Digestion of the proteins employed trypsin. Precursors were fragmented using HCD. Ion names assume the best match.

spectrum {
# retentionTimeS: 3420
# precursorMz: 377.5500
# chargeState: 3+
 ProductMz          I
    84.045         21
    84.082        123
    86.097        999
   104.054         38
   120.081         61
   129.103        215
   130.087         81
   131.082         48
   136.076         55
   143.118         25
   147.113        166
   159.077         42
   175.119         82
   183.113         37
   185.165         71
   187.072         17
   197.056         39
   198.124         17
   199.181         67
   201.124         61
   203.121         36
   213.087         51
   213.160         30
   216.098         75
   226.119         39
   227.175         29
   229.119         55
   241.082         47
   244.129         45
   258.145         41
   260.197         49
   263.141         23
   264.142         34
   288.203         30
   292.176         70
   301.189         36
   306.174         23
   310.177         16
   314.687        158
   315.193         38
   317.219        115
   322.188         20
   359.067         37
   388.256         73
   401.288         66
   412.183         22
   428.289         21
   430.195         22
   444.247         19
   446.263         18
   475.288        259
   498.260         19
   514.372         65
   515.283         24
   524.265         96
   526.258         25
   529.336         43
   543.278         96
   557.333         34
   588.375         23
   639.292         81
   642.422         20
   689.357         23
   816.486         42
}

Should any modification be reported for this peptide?
Yes. The peptide carries the following: deamidation on N2.

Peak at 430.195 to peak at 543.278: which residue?
The two peaks differ by 113.083; this matches leucine or isoleucine (L/I), residue mass 113.084.

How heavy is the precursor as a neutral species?
Take the m/z, subtract 1.00728, multiply what remains by 3, and you get 1129.628 Da.

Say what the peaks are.
147.113 = y1+ +K, 260.197 = y2+ +L, 317.219 = y3+ +G, 388.256 = y4+ +A, 475.288 = y5+ +S, 588.375 = y6+ +I, 816.486 = y8+ +DL, 187.072 = b2+ +AN[Deamidated], 430.195 = b4+ +KD, 543.278 = b5+ +L, 129.103 = y1-H2O+, 130.087 = y1-NH3+, 412.183 = b4-H2O+, 159.077 = a2+, 515.283 = a5+, 183.113 = internal IS-H2O, 199.181 = internal LI-CO, 201.124 = internal IS, 216.098 = internal SAG, 227.175 = internal LI, 229.119 = internal DL, 244.129 = internal N[Deamidated]K, 84.082 = Imm-K-NH3, 86.097 = Imm-L/I

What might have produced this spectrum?
AN[Deamidated]KDLISAGLK - 0.99

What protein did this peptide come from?
Alpha-hemoglobin-stabilizing protein (AHSP, Q9NZD4), residues 6 to 16.

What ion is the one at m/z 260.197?
m/z 260.197 is y2+: the last 2 residues (LK), charge 1+.

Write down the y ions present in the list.
y1, y2, y3, y4, y5, y6 and y8.

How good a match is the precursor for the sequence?
Error -5.4 ppm vs. calculated m/z 377.5520.